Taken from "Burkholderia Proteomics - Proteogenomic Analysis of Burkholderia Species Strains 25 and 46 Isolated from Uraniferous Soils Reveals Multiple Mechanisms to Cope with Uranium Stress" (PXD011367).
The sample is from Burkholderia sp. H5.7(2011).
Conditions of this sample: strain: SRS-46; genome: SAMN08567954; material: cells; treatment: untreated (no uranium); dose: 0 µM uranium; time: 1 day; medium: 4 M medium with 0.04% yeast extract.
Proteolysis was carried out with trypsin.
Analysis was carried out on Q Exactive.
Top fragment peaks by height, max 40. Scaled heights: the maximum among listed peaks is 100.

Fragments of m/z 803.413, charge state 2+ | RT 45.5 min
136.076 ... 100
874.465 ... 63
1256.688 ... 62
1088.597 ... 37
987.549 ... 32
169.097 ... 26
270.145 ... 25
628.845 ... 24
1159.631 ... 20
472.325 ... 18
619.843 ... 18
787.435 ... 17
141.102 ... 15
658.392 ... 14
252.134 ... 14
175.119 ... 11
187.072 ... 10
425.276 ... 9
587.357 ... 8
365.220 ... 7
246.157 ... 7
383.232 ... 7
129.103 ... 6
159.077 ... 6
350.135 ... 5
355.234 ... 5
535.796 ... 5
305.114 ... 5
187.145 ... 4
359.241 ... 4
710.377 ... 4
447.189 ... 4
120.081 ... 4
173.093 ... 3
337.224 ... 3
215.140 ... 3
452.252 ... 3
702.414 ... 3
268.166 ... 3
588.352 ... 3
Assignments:
mz,ion
175.119,y1 +R
246.157,y2 +A
359.241,y3 +L
472.325,y4 +L
587.357,y5 +D
658.392,y6 +A
787.435,y7 +E
874.465,y8 +S
987.549,y9 +L
1088.597,y10 +T
1159.631,y11 +A
1256.688,y12 +P
628.845,y12++
710.377,y13++ +Y
187.072,b2 +DA
350.135,b3 +Y
447.189,b4 +P
535.796,y10-H2O++
619.843,y12-H2O++
159.077,a2
141.102,internal PA-CO
169.097,internal PA
173.093,internal AT
187.145,internal TL-CO
215.140,internal TL
252.134,internal PAT-H2O
270.145,internal PAT
383.232,internal PATL
136.076,Y immonium
Peptide candidates:
1. DAYPATLSEADLLAR (0.99)
Mods: none
Elemental formula: C70H112N18O25
Intensity explained: 92%
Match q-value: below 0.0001
Protein match: Bifunctional protein FolD (folD, A0AA88Z3D7)
Location: 67-81
Neutral mass: 1604.811 Da
Order taken from the database: D1-A2